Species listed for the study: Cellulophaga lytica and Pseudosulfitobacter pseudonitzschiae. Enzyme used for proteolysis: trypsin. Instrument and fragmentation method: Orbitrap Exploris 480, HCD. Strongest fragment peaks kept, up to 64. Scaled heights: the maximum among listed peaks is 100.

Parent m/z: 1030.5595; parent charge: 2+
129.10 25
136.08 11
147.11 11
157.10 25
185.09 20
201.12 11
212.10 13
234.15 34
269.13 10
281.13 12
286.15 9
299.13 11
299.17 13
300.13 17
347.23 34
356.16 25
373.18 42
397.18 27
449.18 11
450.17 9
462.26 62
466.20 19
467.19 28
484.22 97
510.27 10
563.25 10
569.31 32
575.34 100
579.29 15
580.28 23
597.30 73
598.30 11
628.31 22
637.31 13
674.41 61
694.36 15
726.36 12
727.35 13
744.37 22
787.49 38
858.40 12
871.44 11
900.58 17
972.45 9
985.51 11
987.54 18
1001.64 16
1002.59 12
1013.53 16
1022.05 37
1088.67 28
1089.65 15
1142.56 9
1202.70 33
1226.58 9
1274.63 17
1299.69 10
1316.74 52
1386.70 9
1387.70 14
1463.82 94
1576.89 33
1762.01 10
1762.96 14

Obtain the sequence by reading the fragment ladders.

A neutral mass of 2059.104 Da follows from the precursor at m/z 1030.5595 with charge 2+.

y-ion ladder, read starting at the C-terminus, from H2O plus a proton (19.018):
y1 147.11: +128.09 = K
y2 234.15: +87.04 = S
y3 347.23: +113.08 = L/I
y4 462.26: +115.03 = D
y5 575.34: +113.08 = L/I
y6 674.41: +99.07 = V
y7 787.49: +113.08 = L/I
y8 900.58: +113.09 = L/I
y9 1001.64: +101.06 = T
y11 1202.70: +201.06 = a gap that may be N + S (this step gives no order)
y12 1316.74: +114.04 = N
y13 1463.82: +147.08 = F
y14 1576.89: +113.07 = L/I
Between the last y ion and the whole peptide (MH+): 483.22 = an unresolved gap

b ladder as read from the N-terminus, with a proton (1.007) as the base:
b2 185.09: +184.08 = a gap that may be P + S (this step gives no order)
b3 299.13: +114.04 = N
b4 356.16: +57.03 = G
b5 484.22: +128.06 = Q
b6 597.30: +113.08 = L/I
b7 744.37: +147.07 = F
b8 858.40: +114.03 = N
b9 972.45: +114.05 = N
b? 1386.70: +414.25 = an unresolved gap

From b 972.45, y 1001.64 and the neutral mass: 87.03 = S

Partial sequence: [gap 184.08]NGQLFNNSTLLVLDLSK. Each L may be isoleucine.

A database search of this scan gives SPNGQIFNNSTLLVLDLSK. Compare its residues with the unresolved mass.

- SP: calculated 184.085, observed 184.08
Total: 2059.095 Da calculated, 2059.104 Da from the precursor.

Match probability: 0.99
Matched peaks: 129.10 -> y1-H2O, 147.11 -> y1, 157.10 -> a2, 185.09 -> b2, 201.12 -> internal LS, 212.10 -> internal PN, 234.15 -> y2, 269.13 -> internal PNG, 281.13 -> b3-H2O, 299.13 -> b3, 299.17 -> internal GQI, 300.13 -> internal NGQ, 347.23 -> y3, 356.16 -> b4, 397.18 -> internal PNGQ, 462.26 -> y4, 466.20 -> b5-H2O, 467.19 -> b5-NH3, 484.22 -> b5, 510.27 -> internal PNGQI, 569.31 -> a6, 575.34 -> y5, 579.29 -> b6-H2O, 580.28 -> b6-NH3, 597.30 -> b6, 674.41 -> y6, 726.36 -> b7-H2O, 727.35 -> b7-NH3, 744.37 -> b7, 787.49 -> y7, 858.40 -> b8, 900.58 -> y8, 972.45 -> b9, 1001.64 -> y9, 1022.05 -> prec-NH3 2+, 1202.70 -> y11, 1316.74 -> y12, 1386.70 -> b13, 1387.70 -> b13 isotope, 1463.82 -> y13, 1576.89 -> y14